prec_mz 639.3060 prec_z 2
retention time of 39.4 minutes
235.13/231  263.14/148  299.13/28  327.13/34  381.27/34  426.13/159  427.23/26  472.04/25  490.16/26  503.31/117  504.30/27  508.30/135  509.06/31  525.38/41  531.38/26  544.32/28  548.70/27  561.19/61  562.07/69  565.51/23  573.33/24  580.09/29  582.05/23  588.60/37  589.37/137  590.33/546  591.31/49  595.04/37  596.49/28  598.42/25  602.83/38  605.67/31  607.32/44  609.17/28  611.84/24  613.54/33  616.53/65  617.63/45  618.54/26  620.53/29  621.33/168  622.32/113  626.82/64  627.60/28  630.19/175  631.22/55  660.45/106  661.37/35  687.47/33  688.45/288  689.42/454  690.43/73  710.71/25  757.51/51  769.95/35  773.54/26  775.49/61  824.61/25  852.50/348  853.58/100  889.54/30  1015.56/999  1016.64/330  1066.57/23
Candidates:
  YVYYVSPDGSK, probability 0.99
Modified residues: none
Chemical formula: C60H84N12O19
Precursor mass error: -0.1 ppm
Share of listed intensity explained: 73%
Bonds covered: 5 of 10
Source protein: Putative cell wall binding repeat-containing protein (SAMN02745229_04032, A0A1M6G673)
Location: 1423-1433
Observed mass: 1276.597 Da
Stretches of unproven order: Y1-V2, P7-K11
Explained peaks: 235.13: a2, 263.14: b2, 426.13: b3, 427.23: b3 isotope, 503.31: y5, 504.30: y5 isotope, 508.30: y9(2+), 573.33: y6-NH3, 589.37: b4, 590.33: y6, 591.31: y6 isotope, 630.19: parent-H2O(2+), 660.45: a5, 688.45: b5, 689.42: y7, 690.43: y7 isotope, 757.51: b6-H2O, 775.49: b6, 852.50: y8, 853.58: y8 isotope, 1015.56: y9, 1016.64: y9 isotope

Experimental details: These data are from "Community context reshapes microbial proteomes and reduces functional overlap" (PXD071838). The protein sample was treated with trypsin for digestion. MS/MS fragmentation: CID. MS2 resolution: low (0.5 m/z tolerance).